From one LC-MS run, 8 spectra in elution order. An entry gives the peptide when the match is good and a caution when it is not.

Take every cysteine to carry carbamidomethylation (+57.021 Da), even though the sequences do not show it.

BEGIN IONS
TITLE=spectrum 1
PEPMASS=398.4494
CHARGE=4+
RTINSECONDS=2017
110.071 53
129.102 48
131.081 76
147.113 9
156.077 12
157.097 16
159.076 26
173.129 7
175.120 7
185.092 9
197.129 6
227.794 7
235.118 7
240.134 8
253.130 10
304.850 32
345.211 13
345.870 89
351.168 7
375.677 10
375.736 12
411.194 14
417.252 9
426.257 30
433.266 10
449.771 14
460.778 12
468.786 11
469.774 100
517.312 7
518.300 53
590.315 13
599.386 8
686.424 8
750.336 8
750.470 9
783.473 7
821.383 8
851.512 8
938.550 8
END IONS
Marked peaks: 147.11 y1 | 590.32 y5 | 375.68 y6++ | 821.38 y7 | 411.19 y7++ | 129.10 y1-H2O | 185.09 b3-NH3++
Peptide call: EQKPSTVACGKEEK 0.90

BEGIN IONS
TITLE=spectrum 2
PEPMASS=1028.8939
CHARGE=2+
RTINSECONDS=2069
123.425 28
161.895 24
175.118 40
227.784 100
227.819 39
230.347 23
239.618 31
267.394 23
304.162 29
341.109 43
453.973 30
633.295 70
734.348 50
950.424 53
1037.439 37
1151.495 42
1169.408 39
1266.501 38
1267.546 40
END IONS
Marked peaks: 175.12 y1 | 304.16 y2 | 633.30 y5 | 734.35 y6 | 950.42 y8 | 1037.44 y9 | 1151.50 y10 | 1266.50 y11 | 341.11 b3-H2O
Peptide call: ENDTDSEDNSSETSNQER 0.90

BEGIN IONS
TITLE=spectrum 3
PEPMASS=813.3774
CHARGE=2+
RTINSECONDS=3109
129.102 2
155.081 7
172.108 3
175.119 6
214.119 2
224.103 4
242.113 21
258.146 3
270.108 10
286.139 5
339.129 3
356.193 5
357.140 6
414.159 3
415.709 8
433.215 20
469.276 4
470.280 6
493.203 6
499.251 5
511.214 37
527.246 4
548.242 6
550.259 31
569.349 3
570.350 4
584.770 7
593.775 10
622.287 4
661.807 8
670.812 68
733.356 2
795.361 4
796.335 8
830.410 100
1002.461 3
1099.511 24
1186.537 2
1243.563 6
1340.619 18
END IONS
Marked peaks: 175.12 y1 | 433.22 y5 | 548.24 y6 | 733.36 y8 | 830.41 y9 | 415.71 y9++ | 1002.46 y11 | 1099.51 y12 | 550.26 y12++ | 1186.54 y13 | 593.78 y13++ | 1243.56 y14 | 622.29 y14++ | 1340.62 y15 | 670.81 y15++ | 286.14 b3 | 527.25 b6 | 584.77 y13-H2O++ | 661.81 y15-H2O++ | 258.15 a3 | 499.25 a6 | 155.08 internal PG | 224.10 internal PGS-H2O | 242.11 internal PGS | 270.11 internal PGD | 357.14 internal SPGD | 511.21 internal PGSPGD
Peptide call: DGIPGSPGDPGKDGGSGR 0.99

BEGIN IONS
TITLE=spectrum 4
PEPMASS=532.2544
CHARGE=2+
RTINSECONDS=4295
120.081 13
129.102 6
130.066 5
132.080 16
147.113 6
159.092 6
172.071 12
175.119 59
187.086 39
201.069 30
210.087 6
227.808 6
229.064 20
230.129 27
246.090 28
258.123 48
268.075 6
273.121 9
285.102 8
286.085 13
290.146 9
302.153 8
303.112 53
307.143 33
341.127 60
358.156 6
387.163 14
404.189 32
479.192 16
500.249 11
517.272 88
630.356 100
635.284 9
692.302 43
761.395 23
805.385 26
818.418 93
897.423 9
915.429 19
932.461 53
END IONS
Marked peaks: 175.12 y1 | 290.15 y2 | 404.19 y3 | 517.27 y4 | 630.36 y5 | 761.40 y6 | 818.42 y7 | 932.46 y8 | 246.09 b2 | 303.11 b3 | 273.12 y2-NH3 | 387.16 y3-NH3 | 500.25 y4-NH3 | 915.43 y8-NH3 | 229.06 b2-NH3 | 285.10 b3-H2O | 286.09 b3-NH3 | 172.07 internal NG | 302.15 internal GML
Peptide call: MNGMLLNDR 0.99

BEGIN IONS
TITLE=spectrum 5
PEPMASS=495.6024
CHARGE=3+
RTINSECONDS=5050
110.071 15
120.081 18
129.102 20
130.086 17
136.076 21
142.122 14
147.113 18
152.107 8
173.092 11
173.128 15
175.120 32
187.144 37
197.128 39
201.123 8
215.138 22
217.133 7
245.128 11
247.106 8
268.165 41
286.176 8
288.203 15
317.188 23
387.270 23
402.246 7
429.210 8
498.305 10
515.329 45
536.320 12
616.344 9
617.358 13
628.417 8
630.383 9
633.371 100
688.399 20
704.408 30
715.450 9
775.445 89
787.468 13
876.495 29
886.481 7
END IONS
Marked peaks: 147.11 y1 | 187.14 y3++ | 129.10 y1-H2O | 130.09 y1-NH3 | 286.18 y5-H2O++ | 633.37 y11-NH3++ | 110.07 Imm-H
Peptide call: SDHTKVDITDLIK 0.60
Another precursor seems to contribute: LTAAPFITR (2+), giving 175.12 y1 | 215.14 b2 | 536.32 y4 | 704.41 y6 | 775.45 y7 | 876.50 y8

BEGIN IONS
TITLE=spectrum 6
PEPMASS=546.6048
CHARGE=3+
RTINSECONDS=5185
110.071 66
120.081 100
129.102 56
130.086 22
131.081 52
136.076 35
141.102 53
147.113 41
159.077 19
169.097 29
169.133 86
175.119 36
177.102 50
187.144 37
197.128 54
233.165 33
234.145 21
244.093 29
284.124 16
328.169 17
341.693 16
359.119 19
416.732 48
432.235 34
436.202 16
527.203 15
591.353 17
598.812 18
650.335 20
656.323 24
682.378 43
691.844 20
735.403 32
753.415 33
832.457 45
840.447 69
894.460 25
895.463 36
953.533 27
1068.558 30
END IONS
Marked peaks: 175.12 y1 | 432.24 y3 | 682.38 y5 | 341.69 y5++ | 753.42 y6 | 840.45 y7 | 953.53 y8 | 1068.56 y9 | 598.81 y11++ | 656.32 y12++ | 691.84 y13++ | 159.08 b2 | 131.08 a2 | 244.09 internal ADG | 284.12 internal PAD | 359.12 internal DGAD | 110.07 Imm-H
Peptide call: SAPADGADLSAHLWAR 0.99

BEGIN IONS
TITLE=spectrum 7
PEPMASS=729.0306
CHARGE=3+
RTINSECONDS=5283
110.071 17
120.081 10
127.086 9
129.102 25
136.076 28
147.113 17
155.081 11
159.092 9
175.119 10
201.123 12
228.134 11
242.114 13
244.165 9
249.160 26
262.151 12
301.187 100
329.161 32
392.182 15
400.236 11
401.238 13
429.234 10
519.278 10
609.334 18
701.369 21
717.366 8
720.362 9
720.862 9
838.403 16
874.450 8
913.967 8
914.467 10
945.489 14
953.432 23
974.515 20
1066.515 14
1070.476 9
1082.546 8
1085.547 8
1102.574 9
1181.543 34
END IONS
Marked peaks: 175.12 y1 | 262.15 y2 | 1082.55 y9 | 913.97 y15++ | 228.13 b3 | 110.07 Imm-H | 136.08 Imm-Y | 914.47 y15++ iso1
Peptide call: GGLMPPHLYHQVYLTTDSR 0.90
Another precursor seems to contribute: GPSLQGDLAVSGDIK (2+), giving 147.11 y1 | 155.08 b2 | 242.11 b3 | 519.28 y5 | 974.52 y10 | 1102.57 y11

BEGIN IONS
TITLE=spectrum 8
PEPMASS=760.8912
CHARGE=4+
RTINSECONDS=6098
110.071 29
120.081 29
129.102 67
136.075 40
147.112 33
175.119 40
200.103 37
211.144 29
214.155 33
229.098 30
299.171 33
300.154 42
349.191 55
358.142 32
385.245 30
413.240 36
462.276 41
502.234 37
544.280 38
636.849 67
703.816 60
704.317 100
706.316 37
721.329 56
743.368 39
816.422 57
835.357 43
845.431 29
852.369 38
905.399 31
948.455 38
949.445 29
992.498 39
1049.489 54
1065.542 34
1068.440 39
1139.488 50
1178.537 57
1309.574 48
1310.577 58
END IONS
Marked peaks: 175.12 y1 | 636.85 y11++ | 544.28 y14+++ | 1065.54 y18++ | 200.10 b2 | 743.37 y13-NH3++
Peptide call: AQEELNLLLEEKQDDPSRAETLETLR 0.60

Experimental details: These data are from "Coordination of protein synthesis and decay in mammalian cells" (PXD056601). Organism: Mus musculus. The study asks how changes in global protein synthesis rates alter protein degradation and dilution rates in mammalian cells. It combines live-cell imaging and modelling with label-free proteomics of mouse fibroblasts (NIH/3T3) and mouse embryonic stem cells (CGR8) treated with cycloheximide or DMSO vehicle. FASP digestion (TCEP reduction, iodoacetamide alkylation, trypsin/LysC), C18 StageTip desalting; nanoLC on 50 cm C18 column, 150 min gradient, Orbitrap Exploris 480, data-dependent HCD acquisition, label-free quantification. Protease used: trypsin. Acquisition details: instrument Orbitrap Exploris 480, fragmentation HCD.